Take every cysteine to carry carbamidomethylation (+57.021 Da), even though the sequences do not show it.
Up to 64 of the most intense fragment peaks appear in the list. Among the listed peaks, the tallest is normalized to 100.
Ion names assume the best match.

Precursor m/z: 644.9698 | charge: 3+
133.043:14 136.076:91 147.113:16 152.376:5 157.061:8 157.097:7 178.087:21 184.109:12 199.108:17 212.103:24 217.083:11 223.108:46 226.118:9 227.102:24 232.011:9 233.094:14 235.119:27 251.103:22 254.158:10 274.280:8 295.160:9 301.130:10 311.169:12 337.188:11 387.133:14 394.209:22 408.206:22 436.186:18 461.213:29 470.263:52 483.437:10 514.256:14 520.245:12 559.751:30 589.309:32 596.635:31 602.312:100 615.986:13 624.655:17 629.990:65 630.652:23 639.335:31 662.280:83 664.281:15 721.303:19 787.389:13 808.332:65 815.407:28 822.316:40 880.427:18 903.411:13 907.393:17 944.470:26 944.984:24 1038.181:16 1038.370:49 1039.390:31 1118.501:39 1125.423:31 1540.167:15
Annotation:
y1 +K	147.113
y6	664.281
y7 +G	721.303
y8 +S	808.332
y9 +V	907.393
y11 +PN	1118.501
y11^2	559.751
b5	589.309
b5^2	295.160
b7 +PE	815.407
b7^2	408.206
b3-H2O	337.188
internal-PNV	311.169
internal-PEPH	461.213
Hits:
- KPEPHPEPNVSGGSEEDK [probable, 90%]
Molecular formula: C81H125N23O32; Calculated mass: 1931.8861 Da; Precursor error: +0.8 ppm; Intensity explained: 23%; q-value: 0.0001; Residues whose order the peaks leave open: K1-H5, P6-E7, P8-N9, G13-D17
Probable second peptide in the scan: YSSECPECEK (2+), giving b2 251.103, y3 436.186, y5 662.280, y6 822.316, y9 1125.423

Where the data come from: The digesting enzyme was trypsin. These are HCD spectra.